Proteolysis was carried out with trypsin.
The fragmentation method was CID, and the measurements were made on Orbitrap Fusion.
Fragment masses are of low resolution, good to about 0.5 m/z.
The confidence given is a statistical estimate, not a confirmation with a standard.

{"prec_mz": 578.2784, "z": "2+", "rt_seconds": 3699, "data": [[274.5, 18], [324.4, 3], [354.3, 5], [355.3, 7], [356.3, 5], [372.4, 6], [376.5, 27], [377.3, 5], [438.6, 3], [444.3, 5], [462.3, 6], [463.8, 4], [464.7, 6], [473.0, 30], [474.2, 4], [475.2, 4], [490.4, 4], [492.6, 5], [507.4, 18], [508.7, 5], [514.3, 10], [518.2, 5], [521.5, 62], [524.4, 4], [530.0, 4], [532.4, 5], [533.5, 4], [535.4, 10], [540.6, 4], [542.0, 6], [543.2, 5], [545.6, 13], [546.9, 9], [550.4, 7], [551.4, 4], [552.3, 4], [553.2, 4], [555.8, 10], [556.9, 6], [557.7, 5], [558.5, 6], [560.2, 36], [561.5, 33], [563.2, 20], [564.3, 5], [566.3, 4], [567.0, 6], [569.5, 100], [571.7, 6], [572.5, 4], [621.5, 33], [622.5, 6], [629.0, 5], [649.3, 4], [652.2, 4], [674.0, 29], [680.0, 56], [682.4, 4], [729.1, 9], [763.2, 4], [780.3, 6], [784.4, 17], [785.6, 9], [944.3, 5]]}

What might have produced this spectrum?
NPC[+57.0215]YNMK[+229.1629]
Conf.: 0.99

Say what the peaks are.
b3-H2O (354.3), b3-NH3 (355.3), b3 (372.4), y1 (376.5), y1 13C (377.3), y5²⁺ (473.0), y2-NH3 (490.4), y2 (507.4), b4-NH3 (518.2), y6²⁺ (521.5), b4 (535.4), precursor-H2O²⁺ (569.5), y3 (621.5), y3 13C (622.5), b5 (649.3), b6 (780.3), y4 (784.4), y4 13C (785.6)

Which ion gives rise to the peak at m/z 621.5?
Assignment for m/z 621.5: y3, i.e. the last 3 residues (NMK), charge 1+.